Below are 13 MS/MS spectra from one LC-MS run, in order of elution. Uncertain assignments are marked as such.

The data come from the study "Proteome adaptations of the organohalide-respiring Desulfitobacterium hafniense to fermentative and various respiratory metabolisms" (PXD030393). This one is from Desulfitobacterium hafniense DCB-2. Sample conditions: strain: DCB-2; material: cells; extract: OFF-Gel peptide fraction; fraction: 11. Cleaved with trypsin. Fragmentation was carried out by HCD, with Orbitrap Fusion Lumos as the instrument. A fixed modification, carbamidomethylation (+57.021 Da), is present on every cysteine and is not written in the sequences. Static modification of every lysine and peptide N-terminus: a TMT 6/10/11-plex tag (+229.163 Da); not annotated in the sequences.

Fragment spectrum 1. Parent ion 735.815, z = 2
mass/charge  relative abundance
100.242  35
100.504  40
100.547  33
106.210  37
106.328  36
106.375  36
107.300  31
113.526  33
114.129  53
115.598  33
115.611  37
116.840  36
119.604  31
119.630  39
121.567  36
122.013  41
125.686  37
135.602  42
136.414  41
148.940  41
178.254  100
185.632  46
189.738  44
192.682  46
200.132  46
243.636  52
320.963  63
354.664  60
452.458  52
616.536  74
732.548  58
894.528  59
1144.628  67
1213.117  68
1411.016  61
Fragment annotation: none
Peptide call: none found

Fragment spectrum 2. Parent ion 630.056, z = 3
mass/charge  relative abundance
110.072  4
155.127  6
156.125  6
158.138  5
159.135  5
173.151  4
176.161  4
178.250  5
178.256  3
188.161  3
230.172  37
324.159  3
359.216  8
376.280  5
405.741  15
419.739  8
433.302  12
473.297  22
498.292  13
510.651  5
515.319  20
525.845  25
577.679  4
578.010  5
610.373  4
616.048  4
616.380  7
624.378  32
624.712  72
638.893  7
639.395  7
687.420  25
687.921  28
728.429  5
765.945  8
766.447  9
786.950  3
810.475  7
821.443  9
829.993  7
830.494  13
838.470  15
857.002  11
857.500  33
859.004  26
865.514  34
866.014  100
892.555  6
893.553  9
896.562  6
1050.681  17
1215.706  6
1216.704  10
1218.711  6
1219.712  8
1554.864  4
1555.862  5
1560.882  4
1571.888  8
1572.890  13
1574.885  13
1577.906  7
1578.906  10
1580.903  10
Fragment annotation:
- 376.280: y1 +K
- 433.302: y2 +G
- 1050.681: y5 +PYK
- 525.845: y5^2
- 638.893: y7^2 +PE
- 687.420: y8^2 +P
- 510.651: y9^3 +R
- 359.216: b1 +E
- 515.319: b2 +R
- 838.470: b5 +PPE
- 419.739: b5^2
- 728.429: b8^2 +PYK
- 498.292: b2-NH3
- 821.443: b5-NH3
- 810.475: a5
- 624.378: parent-NH3^3
- 324.159: int(PPE)
- 230.172: tag ion
- 639.395: y7^2 iso1
- 687.921: y8^2 iso1
Peptide call: ERPPEPYKGK
Match confidence: 0.99
Explained intensity: 35%; Species: Desulfitobacterium hafniense; Order not fixed by the main ion series: P4-E5, P6-K8

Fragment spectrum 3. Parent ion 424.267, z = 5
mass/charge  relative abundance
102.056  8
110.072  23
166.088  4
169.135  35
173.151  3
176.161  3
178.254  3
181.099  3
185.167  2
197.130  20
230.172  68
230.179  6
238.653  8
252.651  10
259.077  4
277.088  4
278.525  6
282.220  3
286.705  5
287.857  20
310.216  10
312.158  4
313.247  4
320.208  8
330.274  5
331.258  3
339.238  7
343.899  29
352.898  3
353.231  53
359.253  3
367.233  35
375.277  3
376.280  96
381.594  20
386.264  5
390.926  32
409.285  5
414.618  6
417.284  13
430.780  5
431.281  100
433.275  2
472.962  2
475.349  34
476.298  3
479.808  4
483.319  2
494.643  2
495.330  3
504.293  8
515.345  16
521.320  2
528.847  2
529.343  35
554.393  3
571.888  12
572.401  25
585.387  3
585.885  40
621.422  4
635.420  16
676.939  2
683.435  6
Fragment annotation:
- 376.280: y1 +K
- 475.349: y2 +V
- 572.401: y3 +P
- 286.705: y3^2
- 367.233: b1 +H
- 504.293: b2 +H
- 252.651: b2^2
- 431.281: b3^2 +K
- 287.857: b3^3
- 479.808: b4^2 +P
- 320.208: b4^3
- 529.343: b5^2 +V
- 353.231: b5^3
- 585.885: b6^2 +I
- 390.926: b6^3
- 635.420: b7^2 +V
- 472.962: b8^3 +M[+15.9949]
- 359.253: y1-NH3
- 554.393: y3-H2O
- 683.435: y4-H2O
- 339.238: a1
- 476.298: a2
- 169.135: int(PV-CO)
- 197.130: int(PV)
- 259.077: int(M[+15.9949]E-H2O)
- 277.088: int(M[+15.9949]E)
- 310.216: int(PVI)
- 409.285: int(PVIV)
- 495.330: int(HK)
- 102.056: Imm-E
- 110.072: Imm-H
- 230.172: tag ion
Peptide call: HHKPVIVM[+15.9949]EPVK
Match confidence: 0.99
Explained intensity: 79%; Species: Desulfitobacterium hafniense; Order not fixed by the main ion series: none

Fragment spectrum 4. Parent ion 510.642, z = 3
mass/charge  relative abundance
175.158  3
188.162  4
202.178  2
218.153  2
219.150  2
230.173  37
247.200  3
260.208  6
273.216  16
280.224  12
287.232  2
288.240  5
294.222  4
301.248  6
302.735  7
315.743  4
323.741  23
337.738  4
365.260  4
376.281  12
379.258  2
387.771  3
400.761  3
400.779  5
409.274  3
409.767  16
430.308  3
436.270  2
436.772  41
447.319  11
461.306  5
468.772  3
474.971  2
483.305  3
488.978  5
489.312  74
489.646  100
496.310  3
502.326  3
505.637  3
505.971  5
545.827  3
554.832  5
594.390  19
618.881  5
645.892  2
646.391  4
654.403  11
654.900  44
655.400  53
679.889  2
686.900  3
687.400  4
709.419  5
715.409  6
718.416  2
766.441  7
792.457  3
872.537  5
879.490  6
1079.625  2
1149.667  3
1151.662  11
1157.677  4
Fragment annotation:
- 376.281: y1 +K
- 447.319: y2 +A
- 594.390: y3 +F
- 709.419: y4 +D
- 294.222: b1^2 +K
- 337.738: b2^2 +S
- 468.772: b4^2 +M[+15.9949]D
- 792.457: y5-CH4SO
- 879.490: y6-CH4SO
- 872.537: b4-CH4SO
- 489.312: parent-CH4SO^3
- 230.173: tag ion
- 489.646: parent-CH4SO^3 iso1
Peptide call: KSM[+15.9949]DFAK
Match confidence: 0.90
Explained intensity: 43%; Species: Desulfitobacterium hafniense; Order not fixed by the main ion series: none

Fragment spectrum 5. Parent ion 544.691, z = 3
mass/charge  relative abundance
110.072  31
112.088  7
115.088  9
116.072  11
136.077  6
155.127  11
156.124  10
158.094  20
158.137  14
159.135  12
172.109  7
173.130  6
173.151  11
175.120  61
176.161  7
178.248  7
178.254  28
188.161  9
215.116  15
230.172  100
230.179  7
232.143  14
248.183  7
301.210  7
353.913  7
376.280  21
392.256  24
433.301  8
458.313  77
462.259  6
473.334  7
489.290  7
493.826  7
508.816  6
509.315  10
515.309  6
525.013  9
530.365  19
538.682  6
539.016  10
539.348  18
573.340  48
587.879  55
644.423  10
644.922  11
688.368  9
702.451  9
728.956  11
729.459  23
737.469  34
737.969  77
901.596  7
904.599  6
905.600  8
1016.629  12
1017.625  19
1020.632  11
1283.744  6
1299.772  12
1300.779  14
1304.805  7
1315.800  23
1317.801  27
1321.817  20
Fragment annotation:
- 175.120: y1 +R
- 232.143: y2 +G
- 458.313: y4 +LI
- 573.340: y5 +D
- 688.368: y6 +D
- 530.365: b3^2 +KKD
- 587.879: b4^2 +D
- 644.423: b5^2 +L
- 158.094: y1-NH3
- 215.116: y2-NH3
- 538.682: parent-H2O^3
- 539.016: parent-NH3^3
- 112.088: Imm-R-NH3
- 230.172: tag ion
- 539.348: parent-NH3^3 iso1
- 644.922: b5^2 iso1
Peptide call: KKDDLIGR
Match confidence: 0.95
Explained intensity: 43%; Species: Desulfitobacterium hafniense; Order not fixed by the main ion series: K1-K2

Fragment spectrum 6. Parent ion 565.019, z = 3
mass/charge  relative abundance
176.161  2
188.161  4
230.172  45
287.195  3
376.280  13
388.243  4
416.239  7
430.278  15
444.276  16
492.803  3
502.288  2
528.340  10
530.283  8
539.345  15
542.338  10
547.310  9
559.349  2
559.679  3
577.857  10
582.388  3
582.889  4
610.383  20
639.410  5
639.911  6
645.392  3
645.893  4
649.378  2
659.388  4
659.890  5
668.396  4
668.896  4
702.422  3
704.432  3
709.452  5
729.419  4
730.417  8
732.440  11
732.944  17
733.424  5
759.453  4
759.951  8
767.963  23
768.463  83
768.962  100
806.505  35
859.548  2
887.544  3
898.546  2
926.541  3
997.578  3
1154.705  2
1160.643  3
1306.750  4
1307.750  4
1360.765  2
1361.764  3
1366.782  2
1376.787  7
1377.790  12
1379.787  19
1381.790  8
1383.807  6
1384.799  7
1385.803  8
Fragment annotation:
- 376.280: y1 +K
- 539.345: y2 +Y
- 610.383: y3 +A
- 709.452: y4 +V
- 806.505: y5 +P
- 582.388: y6^2 +K
- 639.410: y7^2 +N
- 287.195: b1 +G
- 416.239: b2 +E
- 530.283: b3 +N
- 887.544: b4 +K
- 444.276: b4^2
- 492.803: b5^2 +P
- 542.338: b6^2 +V
- 1154.705: b7 +A
- 577.857: b7^2
- 659.388: b8^2 +Y
- 388.243: a2
- 502.288: a3
- 859.548: a4
- 559.349: parent-NH3^3
- 230.172: tag ion
- 559.679: parent-NH3^3 iso1
- 582.889: y6^2 iso1
- 639.911: y7^2 iso1
- 659.890: b8^2 iso1
Peptide call: GENKPVAYK
Match confidence: 0.99
Explained intensity: 36%; Species: Desulfitobacterium hafniense; Order not fixed by the main ion series: none

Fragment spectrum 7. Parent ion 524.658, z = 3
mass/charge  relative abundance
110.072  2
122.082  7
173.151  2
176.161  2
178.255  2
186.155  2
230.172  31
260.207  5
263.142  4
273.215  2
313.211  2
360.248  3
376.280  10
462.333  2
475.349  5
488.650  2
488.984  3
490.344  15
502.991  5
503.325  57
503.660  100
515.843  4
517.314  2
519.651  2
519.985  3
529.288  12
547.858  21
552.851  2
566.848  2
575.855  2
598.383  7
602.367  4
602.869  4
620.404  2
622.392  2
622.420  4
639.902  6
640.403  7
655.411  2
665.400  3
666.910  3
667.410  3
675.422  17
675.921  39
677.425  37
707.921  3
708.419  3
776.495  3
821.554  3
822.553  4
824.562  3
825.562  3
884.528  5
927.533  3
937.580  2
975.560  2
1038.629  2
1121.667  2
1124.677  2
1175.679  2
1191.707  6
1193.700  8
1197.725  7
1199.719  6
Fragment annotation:
- 376.280: y1 +K
- 475.349: y2 +V
- 622.420: y3 +F
- 490.344: y4^2 +K
- 547.858: y5^2 +D
- 598.383: y6^2 +T
- 529.288: b3-CH4SO
- 503.325: parent-CH4SO^3
- 230.172: tag ion
- 503.660: parent-CH4SO^3 iso1
Peptide call: M[+15.9949]TDKFVK
Match confidence: 0.90
Explained intensity: 50%; Species: Desulfitobacterium hafniense; Order not fixed by the main ion series: none

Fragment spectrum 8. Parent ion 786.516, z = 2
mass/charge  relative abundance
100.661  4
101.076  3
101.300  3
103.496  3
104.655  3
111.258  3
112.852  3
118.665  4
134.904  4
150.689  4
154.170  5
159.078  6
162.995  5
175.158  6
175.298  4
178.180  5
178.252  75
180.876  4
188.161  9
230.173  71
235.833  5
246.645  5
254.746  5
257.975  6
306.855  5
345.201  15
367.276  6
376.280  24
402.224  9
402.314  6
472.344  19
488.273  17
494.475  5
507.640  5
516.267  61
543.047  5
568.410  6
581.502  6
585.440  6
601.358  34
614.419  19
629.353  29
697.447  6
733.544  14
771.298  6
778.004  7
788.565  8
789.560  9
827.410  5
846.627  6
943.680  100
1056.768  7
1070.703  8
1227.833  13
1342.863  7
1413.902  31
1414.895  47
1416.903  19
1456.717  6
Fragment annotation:
- 376.280: y1 +K
- 733.544: y2 +K
- 846.627: y3 +L
- 943.680: y4 +P
- 472.344: y4^2
- 1056.768: y5 +I
- 1227.833: y7 +GN
- 614.419: y7^2
- 345.201: b1 +D
- 402.224: b2 +G
- 516.267: b3 +N
- 629.353: b4 +I
- 488.273: a3
- 601.358: a4
- 778.004: parent-NH3^2
- 568.410: int(PLK)
- 230.173: tag ion
Peptide call: DGNIPLKK
Match confidence: 0.99
Explained intensity: 55%; Species: Desulfitobacterium hafniense; Order not fixed by the main ion series: none

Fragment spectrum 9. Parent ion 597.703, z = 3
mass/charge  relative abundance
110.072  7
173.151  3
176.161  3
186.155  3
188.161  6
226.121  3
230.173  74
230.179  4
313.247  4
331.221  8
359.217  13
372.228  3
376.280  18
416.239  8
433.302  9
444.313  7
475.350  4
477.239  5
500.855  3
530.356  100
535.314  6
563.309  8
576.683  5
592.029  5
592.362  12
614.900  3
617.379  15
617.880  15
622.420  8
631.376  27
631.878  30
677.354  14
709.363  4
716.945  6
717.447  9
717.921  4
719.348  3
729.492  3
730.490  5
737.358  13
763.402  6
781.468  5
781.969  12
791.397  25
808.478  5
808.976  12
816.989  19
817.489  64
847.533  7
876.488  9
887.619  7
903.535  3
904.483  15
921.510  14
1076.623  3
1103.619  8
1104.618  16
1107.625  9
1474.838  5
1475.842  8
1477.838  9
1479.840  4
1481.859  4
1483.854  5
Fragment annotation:
- 376.280: y1 +K
- 433.302: y2 +G
- 530.356: y3 +P
- 887.619: y4 +K
- 444.313: y4^2
- 500.855: y5^2 +L
- 614.900: y7^2 +NN
- 716.945: y9^2 +GF
- 359.217: b1 +E
- 416.239: b2 +G
- 563.309: b3 +F
- 677.354: b4 +N
- 791.397: b5 +N
- 904.483: b6 +L
- 631.376: b7^2 +K
- 331.221: a1
- 535.314: a3
- 763.402: a5
- 876.488: a6
- 592.029: parent-NH3^3
- 230.173: tag ion
- 631.878: b7^2 iso1
- 717.447: y9^2 iso1
Peptide call: EGFNNLKPGK
Match confidence: 0.99
Explained intensity: 54%; Species: Desulfitobacterium hafniense; Order not fixed by the main ion series: none

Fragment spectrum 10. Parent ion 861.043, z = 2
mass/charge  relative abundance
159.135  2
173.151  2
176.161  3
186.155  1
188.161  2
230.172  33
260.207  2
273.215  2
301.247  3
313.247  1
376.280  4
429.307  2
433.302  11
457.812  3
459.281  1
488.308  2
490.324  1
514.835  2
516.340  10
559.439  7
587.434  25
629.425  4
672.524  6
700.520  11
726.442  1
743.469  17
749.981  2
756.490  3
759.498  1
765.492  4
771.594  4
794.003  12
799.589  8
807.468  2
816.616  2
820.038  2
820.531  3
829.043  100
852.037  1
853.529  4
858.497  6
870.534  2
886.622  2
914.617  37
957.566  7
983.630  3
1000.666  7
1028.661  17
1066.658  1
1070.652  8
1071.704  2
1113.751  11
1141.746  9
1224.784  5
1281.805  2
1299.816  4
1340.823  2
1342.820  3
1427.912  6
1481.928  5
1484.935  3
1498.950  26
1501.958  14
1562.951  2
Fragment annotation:
- 376.280: y1 +K
- 433.302: y2 +G
- 807.468: y5 +NLM[+15.9949]
- 587.434: b1 +K
- 700.520: b2 +I
- 799.589: b3 +V
- 914.617: b4 +D
- 457.812: b4^2
- 1028.661: b5 +N
- 514.835: b5^2
- 1141.746: b6 +L
- 516.340: y3-CH4SO
- 629.425: y4-CH4SO
- 743.469: y5-CH4SO
- 858.497: y6-CH4SO
- 957.566: y7-CH4SO
- 1070.652: y8-CH4SO
- 1224.784: b7-CH4SO
- 1281.805: b8-CH4SO
- 559.439: a1
- 672.524: a2
- 771.594: a3
- 886.622: a4
- 1000.666: a5
- 1113.751: a6
- 829.043: parent-CH4SO^2
- 852.037: parent-H2O^2
- 230.172: tag ion
Peptide call: KIVDNLM[+15.9949]GK
Match confidence: 0.99
Explained intensity: 73%; Species: Desulfitobacterium hafniense; Order not fixed by the main ion series: none

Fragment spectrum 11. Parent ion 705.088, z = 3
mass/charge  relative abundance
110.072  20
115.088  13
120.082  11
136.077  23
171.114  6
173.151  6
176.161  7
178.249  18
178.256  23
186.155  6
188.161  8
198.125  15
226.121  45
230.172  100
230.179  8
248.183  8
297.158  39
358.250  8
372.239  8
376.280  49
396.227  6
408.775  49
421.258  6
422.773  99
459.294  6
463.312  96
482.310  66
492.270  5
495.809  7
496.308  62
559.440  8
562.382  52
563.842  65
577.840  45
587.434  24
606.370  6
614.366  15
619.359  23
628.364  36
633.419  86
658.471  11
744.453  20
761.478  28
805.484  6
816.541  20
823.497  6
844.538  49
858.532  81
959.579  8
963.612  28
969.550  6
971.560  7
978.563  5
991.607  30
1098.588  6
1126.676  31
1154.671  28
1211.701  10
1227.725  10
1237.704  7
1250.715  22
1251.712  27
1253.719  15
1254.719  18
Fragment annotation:
- 376.280: y1 +K
- 463.312: y2 +S
- 562.382: y3 +V
- 633.419: y4 +A
- 761.478: y5 +Q
- 858.532: y6 +P
- 959.579: y7 +T
- 587.434: b1 +K
- 658.471: b2 +A
- 358.250: b3^2 +G
- 844.538: b4 +E
- 422.773: b4^2
- 991.607: b5 +F
- 496.308: b5^2
- 1154.671: b6 +Y
- 577.840: b6^2
- 628.364: b7^2 +T
- 744.453: y5-NH3
- 372.239: y5-H2O^2
- 421.258: y6-NH3^2
- 1251.712: y9-H2O
- 1237.704: b7-H2O
- 619.359: b7-H2O^2
- 559.440: a1
- 816.541: a4
- 963.612: a5
- 1126.676: a6
- 171.114: int(AV)
- 198.125: int(PQ-CO)
- 226.121: int(PQ)
- 297.158: int(PQA)
- 396.227: int(PQAV)
- 120.082: Imm-F
- 136.077: Imm-Y
- 230.172: tag ion
Peptide call: KAGEFYTPQAVSK
Match confidence: 0.99
Explained intensity: 73%; Species: Desulfitobacterium hafniense; Order not fixed by the main ion series: none

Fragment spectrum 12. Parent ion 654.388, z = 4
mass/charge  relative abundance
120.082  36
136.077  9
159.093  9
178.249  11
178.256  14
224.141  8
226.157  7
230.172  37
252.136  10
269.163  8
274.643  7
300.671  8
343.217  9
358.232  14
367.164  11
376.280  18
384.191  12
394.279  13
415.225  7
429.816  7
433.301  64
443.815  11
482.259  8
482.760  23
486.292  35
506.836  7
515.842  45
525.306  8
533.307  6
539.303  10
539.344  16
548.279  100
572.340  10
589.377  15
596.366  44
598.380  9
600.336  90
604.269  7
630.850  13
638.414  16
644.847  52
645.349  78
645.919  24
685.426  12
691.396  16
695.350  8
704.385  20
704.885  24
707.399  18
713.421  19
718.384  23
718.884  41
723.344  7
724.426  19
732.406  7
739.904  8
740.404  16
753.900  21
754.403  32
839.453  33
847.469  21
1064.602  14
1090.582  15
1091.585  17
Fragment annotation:
- 376.280: y1 +K
- 539.344: y2 +Y
- 638.414: y3 +V
- 707.399: b5
- 691.396: b9^2
- 847.469: b12^2 +PSQ
- 136.077: Imm-Y
- 230.172: tag ion
Peptide call: YGLGSKDTTPSQVLAVYK
Match confidence: 0.90
Explained intensity: 11%; Species: Desulfitobacterium hafniense; Order not fixed by the main ion series: Y1-S5, K6-T9, P10-Q12, V13-A15

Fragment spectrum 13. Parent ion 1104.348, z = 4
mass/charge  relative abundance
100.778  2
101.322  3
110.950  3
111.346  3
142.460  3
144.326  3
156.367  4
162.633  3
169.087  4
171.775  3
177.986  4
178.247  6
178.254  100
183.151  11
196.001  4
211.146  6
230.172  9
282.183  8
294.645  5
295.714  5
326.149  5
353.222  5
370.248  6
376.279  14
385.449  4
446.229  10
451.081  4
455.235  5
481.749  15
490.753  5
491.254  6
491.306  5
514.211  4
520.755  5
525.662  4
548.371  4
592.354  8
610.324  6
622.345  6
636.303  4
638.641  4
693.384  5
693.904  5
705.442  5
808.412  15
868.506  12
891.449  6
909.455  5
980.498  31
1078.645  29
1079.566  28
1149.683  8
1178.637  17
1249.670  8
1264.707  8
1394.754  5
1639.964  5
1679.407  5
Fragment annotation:
- 376.279: y1 +K
- 491.306: y2 +D
- 592.354: y3 +T
- 705.442: y4 +L
- 353.222: y4^2
- 868.506: y5 +Y
- 1078.645: y7 +PI
- 1149.683: y8 +A
- 1264.707: y9 +D
- 622.345: b4
- 693.384: b5 +A
- 808.412: b6 +D
- 909.455: b7 +T
- 980.498: b8 +A
- 1079.566: b9 +V
- 1178.637: b10 +V
- 1249.670: b11 +A
- 891.449: b7-H2O
- 183.151: int(PL-CO)
- 211.146: int(PL)
- 282.183: int(APL)
- 326.149: int(NPN)
- 610.324: int(PLAAQE)
- 230.172: tag ion
Peptide call: AYASADTAVVAAGNPNNLVDALAAAPLAAQEDAPIYLTDK
Match confidence: 0.90
Explained intensity: 51%; Species: Desulfitobacterium hafniense; Order not fixed by the main ion series: A1-S4, A12-E31, P34-I35